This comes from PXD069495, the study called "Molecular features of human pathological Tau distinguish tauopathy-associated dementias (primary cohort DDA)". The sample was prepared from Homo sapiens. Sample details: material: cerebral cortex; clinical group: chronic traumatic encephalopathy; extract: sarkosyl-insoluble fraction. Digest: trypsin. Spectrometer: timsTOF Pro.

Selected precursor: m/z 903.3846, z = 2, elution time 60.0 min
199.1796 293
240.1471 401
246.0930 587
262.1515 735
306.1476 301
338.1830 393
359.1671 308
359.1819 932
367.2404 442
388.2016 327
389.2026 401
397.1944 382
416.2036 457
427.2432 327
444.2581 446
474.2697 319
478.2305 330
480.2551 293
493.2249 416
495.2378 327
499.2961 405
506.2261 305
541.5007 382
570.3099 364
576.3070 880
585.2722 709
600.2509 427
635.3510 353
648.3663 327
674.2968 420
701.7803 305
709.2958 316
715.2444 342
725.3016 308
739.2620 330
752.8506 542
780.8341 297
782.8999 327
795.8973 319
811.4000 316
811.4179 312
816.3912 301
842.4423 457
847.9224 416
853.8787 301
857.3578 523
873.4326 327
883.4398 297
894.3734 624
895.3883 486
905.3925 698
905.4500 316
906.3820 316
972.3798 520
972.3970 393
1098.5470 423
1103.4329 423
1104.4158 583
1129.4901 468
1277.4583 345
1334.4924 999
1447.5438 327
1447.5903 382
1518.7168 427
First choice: C(pam)ALLGC(pam)MDDYTTDSR
ID confidence: confident
Modifications: propionamide on C1 and propionamide on C6 | Calculated mass: 1804.7430 Da | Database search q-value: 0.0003 | Protein: Tubulin-specific chaperone D (TBCD, Q9BTW9) | Protein positions: 850-864 | Neutral mass: 1804.755 Da | Peptide ends: one end was not made by the enzyme
Peak assignments: 262.15 -> y2, 478.23 -> y4, 857.36 -> y7, 972.40 -> y8, 1103.43 -> y9, 1277.46 -> y10, 1334.49 -> y11, 1447.59 -> y12, 780.83 -> y13^2, 246.09 -> b2, 359.17 -> y3-H2O, 725.30 -> y6-NH3, 894.37 -> p-H2O^2